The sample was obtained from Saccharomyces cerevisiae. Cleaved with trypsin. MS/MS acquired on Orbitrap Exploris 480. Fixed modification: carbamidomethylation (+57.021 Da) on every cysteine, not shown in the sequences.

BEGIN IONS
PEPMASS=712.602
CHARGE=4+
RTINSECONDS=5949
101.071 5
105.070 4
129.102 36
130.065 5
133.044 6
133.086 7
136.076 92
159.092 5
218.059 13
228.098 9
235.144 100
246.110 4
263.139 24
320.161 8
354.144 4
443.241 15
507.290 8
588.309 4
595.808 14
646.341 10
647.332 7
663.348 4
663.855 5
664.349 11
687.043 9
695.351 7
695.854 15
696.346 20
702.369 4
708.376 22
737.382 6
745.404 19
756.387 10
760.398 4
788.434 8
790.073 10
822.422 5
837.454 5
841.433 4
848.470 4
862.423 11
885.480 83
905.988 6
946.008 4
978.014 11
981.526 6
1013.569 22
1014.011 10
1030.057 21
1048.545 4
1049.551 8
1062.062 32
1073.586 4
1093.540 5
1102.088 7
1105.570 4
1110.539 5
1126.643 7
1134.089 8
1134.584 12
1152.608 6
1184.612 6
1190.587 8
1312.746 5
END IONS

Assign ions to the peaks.
- 588.309: y5
- 788.434: y7
- 885.480: y8
- 443.241: y8 2+
- 1013.569: y9
- 507.290: y9 2+
- 1126.643: y10
- 1312.746: y11
- 837.454: y14 2+
- 905.988: y15 2+
- 978.014: y17 2+
- 1062.062: y19 2+
- 708.376: y19 3+
- 1105.570: y20 2+
- 737.382: y20 3+
- 1134.089: y21 2+
- 756.387: y21 3+
- 1184.612: y22 2+
- 790.073: y22 3+
- 862.423: y24 3+
- 263.139: b2
- 320.161: b3
- 946.008: y17-CH4SO 2+
- 1030.057: y19-CH4SO 2+
- 1102.088: y21-CH4SO 2+
- 1152.608: y22-CH4SO 2+
- 235.144: a2
- 218.059: internal GC
- 228.098: internal TGS-H2O
- 246.110: internal TGS
- 133.044: C(cam) immonium
- 136.076: Y immonium
- 159.092: W immonium
- 1134.584: y21 2+ iso1

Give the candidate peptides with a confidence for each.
{"YVGCTGSPAGSHTIM(ox)WLKPTVNEVAR": "confident"}

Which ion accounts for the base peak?
At m/z 235.144: a2, corresponding to the first 2 residues (YV), charge 1+, minus CO.

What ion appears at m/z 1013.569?
m/z 1013.569 is y9: the last 9 residues (KPTVNEVAR), charge 1+.

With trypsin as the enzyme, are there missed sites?
There are none.